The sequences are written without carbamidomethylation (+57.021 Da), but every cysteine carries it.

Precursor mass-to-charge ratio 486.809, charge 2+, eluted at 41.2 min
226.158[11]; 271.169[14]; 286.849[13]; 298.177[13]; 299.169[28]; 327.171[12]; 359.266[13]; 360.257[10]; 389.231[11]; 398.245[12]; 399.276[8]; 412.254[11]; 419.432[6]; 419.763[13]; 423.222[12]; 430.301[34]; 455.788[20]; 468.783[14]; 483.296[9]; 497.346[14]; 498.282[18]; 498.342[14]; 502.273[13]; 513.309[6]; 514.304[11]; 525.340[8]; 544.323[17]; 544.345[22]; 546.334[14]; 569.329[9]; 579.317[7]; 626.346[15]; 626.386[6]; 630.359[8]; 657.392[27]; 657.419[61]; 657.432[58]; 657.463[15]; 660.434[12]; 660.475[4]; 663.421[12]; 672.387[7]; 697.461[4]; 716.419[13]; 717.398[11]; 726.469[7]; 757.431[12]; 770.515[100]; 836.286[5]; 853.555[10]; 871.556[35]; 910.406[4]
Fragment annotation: y7 = 770.515 | y6 = 657.432 | y8 = 871.556 | y4 = 430.301 | LNA internal = 299.169 | y5 = 544.345 | b3-H2O = 298.177 | y3 = 359.266 | LLNA internal = 412.254 | y8-H2O = 853.555
Candidate sequences:
1) TTLLNALVK, probability 99%
Mods: none
Formula: C44H81N11O13
Calculated monoisotopic mass: 971.6015 Da
Explained intensity: 38%
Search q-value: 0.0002
Observed mass: 971.603 Da

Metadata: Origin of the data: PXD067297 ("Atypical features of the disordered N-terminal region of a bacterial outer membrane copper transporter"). Taxon: Caulobacter vibrioides NA1000. Experimental condition: strain: NA1000; medium: PYE. Digestion protease: trypsin. Acquisition instrument: timsTOF Pro.